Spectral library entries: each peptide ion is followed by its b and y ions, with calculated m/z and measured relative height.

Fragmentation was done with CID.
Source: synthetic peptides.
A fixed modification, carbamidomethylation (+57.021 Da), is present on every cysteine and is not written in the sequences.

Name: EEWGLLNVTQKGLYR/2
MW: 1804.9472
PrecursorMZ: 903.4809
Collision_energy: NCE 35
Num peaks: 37
259.092 1 b2
338.182 5 y2
433.248 1 y7 2+
445.172 2 b3
451.266 4 y3
482.782 1 y8 2+
502.193 6 b4
508.288 30 y4
539.804 3 y9 2+
596.346 7 y10 2+
615.277 8 b5
636.383 22 y5
652.888 9 y11 2+
678.351 1 b12 2+
681.399 17 y12 2+
728.361 7 b6
734.893 1 b13 2+
764.441 20 y6
774.438 93 y13 2+
816.425 1 b14 2+
838.960 17 y14 2+
842.404 3 b7
865.489 74 y7
941.473 6 b8
964.557 33 y8
1042.520 2 b9
1078.600 100 y9
1170.579 2 b10
1191.684 65 y10
1298.674 1 b11
1304.769 9 y11
1355.695 2 b12
1361.790 15 y12
1468.779 3 b13
1547.869 2 y13
1631.843 3 b14
1676.912 1 y14

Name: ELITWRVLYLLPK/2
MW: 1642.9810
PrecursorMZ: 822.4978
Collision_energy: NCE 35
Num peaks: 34
243.134 1 b2
244.166 14 y2
356.218 1 b3
357.250 7 y3
400.227 1 b6 2+
423.278 1 y7 2+
449.761 1 b7 2+
457.266 1 b4
470.334 3 y4
501.329 1 y8 2+
506.303 1 b8 2+
587.835 6 b9 2+
594.369 1 y9 2+
633.397 9 y5
643.345 1 b5
644.377 6 b10 2+
644.892 6 y10 2+
701.434 3 y11 2+
746.481 3 y6
749.445 1 b12 2+
757.977 12 y12 2+
799.446 5 b6
845.549 2 y7
898.515 3 b7
1001.651 2 y8
1011.599 15 b8
1174.662 14 b9
1187.730 2 y9
1287.746 27 b10
1288.778 18 y10
1400.830 100 b11
1401.862 67 y11
1497.883 1 b12
1514.946 1 y12

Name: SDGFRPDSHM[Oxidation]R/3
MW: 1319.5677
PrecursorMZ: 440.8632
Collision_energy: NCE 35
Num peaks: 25
161.581 1 y2 2+
175.119 8 y1
203.066 17 b2
230.110 2 y3 2+
260.088 2 b3
273.626 53 y4 2+
282.132 1 b5 2+
322.154 3 y2
330.659 1 b6 2+
331.140 1 y5 2+
379.666 3 y6 2+
407.156 1 b4
431.688 2 b8 2+
457.717 6 y7 2+
459.213 2 y3
500.218 1 b9 2+
531.251 10 y8 2+
546.245 2 y4
559.762 100 y9 2+
563.257 1 b5
617.275 19 y10 2+
661.272 1 y5
758.325 3 y6
775.337 17 b7
862.369 1 b8

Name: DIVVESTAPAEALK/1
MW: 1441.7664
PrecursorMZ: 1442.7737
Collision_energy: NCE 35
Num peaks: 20
427.255 2 b4
460.277 2 y4
531.314 1 y5
556.298 5 b5
628.366 100 y6
643.330 1 b6
699.404 22 y7
744.377 1 b7
800.451 10 y8
815.415 6 b8
887.483 34 y9
912.467 1 b9
983.504 1 b10
1016.526 15 y10
1112.547 2 b11
1115.594 15 y11
1183.584 3 b12
1214.663 10 y12
1296.668 2 b13
1327.747 26 y13

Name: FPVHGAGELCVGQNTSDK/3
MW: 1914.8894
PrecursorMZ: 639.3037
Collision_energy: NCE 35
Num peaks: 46
225.613 1 y4 2+
241.132 1 b4 2+
245.128 1 b2
262.140 3 y2
269.642 1 b5 2+
305.161 1 b6 2+
333.672 1 b7 2+
344.197 1 b3
346.664 2 y6 2+
349.172 6 y3
375.175 4 y7 2+
398.193 4 b8 2+
424.709 10 y8 2+
450.219 7 y4
454.735 17 b9 2+
481.256 3 b4
504.724 27 y9 2+
534.750 55 b10 2+
538.277 1 b5
561.266 15 y10 2+
564.262 18 y5
584.284 100 b11 2+
609.314 3 b6
612.795 26 b12 2+
654.298 1 y12 2+
666.336 1 b7
676.824 9 b13 2+
689.817 1 y13 2+
692.321 14 y6
718.328 1 y14 2+
733.846 8 b14 2+
749.342 98 y7
784.370 9 b15 2+
786.857 1 y15 2+
795.378 14 b8
827.886 5 b16 2+
848.411 39 y8
885.399 13 b17 2+
908.462 22 b9
1008.441 11 y9
1068.493 21 b10
1121.526 1 y10
1167.562 5 b11
1224.583 1 b12
1352.642 1 b13
1378.627 1 y13